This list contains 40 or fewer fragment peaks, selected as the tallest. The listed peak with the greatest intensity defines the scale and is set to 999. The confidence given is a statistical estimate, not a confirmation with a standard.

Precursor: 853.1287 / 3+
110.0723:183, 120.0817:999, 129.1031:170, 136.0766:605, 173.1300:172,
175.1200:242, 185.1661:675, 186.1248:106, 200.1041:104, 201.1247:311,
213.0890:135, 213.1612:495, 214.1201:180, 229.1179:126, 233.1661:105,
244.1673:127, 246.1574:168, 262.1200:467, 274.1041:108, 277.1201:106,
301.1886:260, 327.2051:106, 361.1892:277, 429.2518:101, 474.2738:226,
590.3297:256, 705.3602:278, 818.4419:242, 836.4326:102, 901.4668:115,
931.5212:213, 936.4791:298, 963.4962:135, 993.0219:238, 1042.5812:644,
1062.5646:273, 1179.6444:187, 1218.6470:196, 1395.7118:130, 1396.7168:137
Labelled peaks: 244.1673 y_2; 301.1886 y_3; 1042.5812 y_10; 1179.6444 y_11; 590.3297 y_11^2+; 1395.7118 y_13; 836.4326 y_15^2+; 936.4791 y_17^2+; 993.0219 y_18^2+; 213.1612 b_2; 474.2738 b_4; 129.1031 y_1-H2O; 185.1661 a_2; 173.1300 int(LS-CO); 186.1248 int(NV-CO); 201.1247 int(LS); 214.1201 int(NV); 262.1200 int(FN); 327.2051 int(NVI); 361.1892 int(FNV); 110.0723 imm(H); 120.0817 imm(F); 136.0766 imm(Y); 1396.7168 y_13 13C
Ranking:
#1 VLFNVIAEYLSEHPTTLESIGPK (highly likely)
Elemental formula: C118H185N27O36 | Theoretical neutral mass: 2556.3476 Da | Intensity explained: 74% | Bonds covered: 10 of 22 | Precursor neutral mass: 2556.364 Da

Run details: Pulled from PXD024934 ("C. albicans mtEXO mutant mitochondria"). Sample organism: Candida albicans. Conditions of this sample: material: isolated mitochondria; extract: FASP trypsin digest. Digestion of the proteins employed trypsin. The fragmentation method was HCD, and the measurements were made on LTQ Orbitrap Elite.